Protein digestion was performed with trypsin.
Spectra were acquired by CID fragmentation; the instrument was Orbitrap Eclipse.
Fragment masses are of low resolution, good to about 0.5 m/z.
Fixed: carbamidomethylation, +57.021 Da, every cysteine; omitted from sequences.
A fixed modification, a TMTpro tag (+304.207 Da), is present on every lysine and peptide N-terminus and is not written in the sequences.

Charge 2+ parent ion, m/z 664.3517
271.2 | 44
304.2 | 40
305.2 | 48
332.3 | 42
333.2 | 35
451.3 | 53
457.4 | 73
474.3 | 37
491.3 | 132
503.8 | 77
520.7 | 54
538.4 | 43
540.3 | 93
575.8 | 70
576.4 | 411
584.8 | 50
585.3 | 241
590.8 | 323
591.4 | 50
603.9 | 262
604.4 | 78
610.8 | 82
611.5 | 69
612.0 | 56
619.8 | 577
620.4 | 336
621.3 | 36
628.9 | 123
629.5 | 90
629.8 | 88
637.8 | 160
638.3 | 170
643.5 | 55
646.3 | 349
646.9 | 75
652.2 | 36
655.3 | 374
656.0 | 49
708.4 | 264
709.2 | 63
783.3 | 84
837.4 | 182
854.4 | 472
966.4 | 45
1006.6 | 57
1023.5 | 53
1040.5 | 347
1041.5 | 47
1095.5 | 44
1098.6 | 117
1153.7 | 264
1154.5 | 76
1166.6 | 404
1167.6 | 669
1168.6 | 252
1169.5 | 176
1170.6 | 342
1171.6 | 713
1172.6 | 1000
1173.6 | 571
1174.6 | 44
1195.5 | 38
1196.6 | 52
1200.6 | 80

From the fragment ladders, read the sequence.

The precursor's neutral mass is 1326.689 Da, given m/z 664.3517 and charge 2+.

Starting from water plus a proton (19.018), the y series reads from the C-terminus:
y ion 474.3: +455.3 = a gap, not read here
y ion 708.4: +234.1 = a mass that would fit A + Y, or F + S, or H + P, or M(+15.99) + S
y ion 837.4: +129.0 = E
y ion 966.4: +129.0 = E
Last y -> MH+ (whole peptide): 361.3 = G with the terminal +304.21

For the b series, read from the N-terminus and start from a proton (1.007):
b ion 491.3: +490.3 = a mass that would fit W, or A + D, or E + G, or S + V, after taking off the terminal +304.21
b ion 620.4: +129.1 = E
b ion 783.3: +162.9 = Y
b ion 854.4: +71.1 = A
b ion 1040.5: +186.1 = W
b ion 1153.7: +113.2 = L/I
MH+ less water exceeds the last b ion by 156.0, corresponding to R

Match: GEEYAWLR, calculated mass 1326.689 Da. The ladders do not distinguish L from I.

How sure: 99%
Ions assigned: 474.3 is y3+ | 708.4 is y5+ | 837.4 is y6+ | 966.4 is y7+ | 491.3 is b2+ | 620.4 is b3+ | 783.3 is b4+ | 854.4 is b5+ | 1040.5 is b6+ | 1153.7 is b7+ | 271.2 is y2-NH3+ | 457.4 is y3-NH3+ | 1023.5 is b6-NH3+ | 655.3 is parent-H2O++ | 621.3 is b3+ iso1 | 1041.5 is b6+ iso1 | 1154.5 is b7+ iso1